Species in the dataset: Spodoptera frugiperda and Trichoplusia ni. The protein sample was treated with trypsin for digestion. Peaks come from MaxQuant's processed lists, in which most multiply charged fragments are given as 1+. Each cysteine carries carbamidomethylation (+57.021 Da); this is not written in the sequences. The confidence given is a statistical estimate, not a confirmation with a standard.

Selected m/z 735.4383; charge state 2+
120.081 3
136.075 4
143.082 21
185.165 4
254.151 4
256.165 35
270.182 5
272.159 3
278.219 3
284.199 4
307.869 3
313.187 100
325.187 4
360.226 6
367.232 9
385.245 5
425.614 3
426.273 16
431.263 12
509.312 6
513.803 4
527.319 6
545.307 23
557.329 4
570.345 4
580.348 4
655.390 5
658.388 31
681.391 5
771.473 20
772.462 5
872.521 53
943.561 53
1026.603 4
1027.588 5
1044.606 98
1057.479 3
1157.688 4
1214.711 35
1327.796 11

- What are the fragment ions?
  360.226 is y3+ | 431.263 is y4+ | 545.307 is y5+ | 658.388 is y6+ | 771.473 is y7+ | 872.521 is y8+ | 943.561 is y9+ | 1044.606 is y10+ | 1157.688 is y11+ | 1214.711 is y12+ | 1327.796 is y13+ | 143.082 is b1+ | 256.165 is b2+ | 313.187 is b3+ | 426.273 is b4+ | 527.319 is b5+ | 1026.603 is y10-H2O+ | 1027.588 is y10-NH3+ | 513.803 is y10-H2O++ | 570.345 is y11-H2O++ | 655.390 is y13-H2O++ | 509.312 is b5-H2O+ | 580.348 is b6-H2O+ | 681.391 is b7-H2O+ | 254.151 is GLT-H2O internal | 272.159 is GLT internal | 284.199 is LGL internal | 385.245 is LGLT internal

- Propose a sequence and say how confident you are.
  #1 [Carbamyl]-VLGLTATLLNANVK | high, 90%

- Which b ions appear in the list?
  b1, b2, b3, b4 and b5.

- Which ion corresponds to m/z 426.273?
  m/z 426.273, ion b4+, the first 4 residues (VLGL), charge 1+.

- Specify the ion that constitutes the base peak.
  The ion b3+ accounts for m/z 313.187: the first 3 residues (VLG), charge 1+.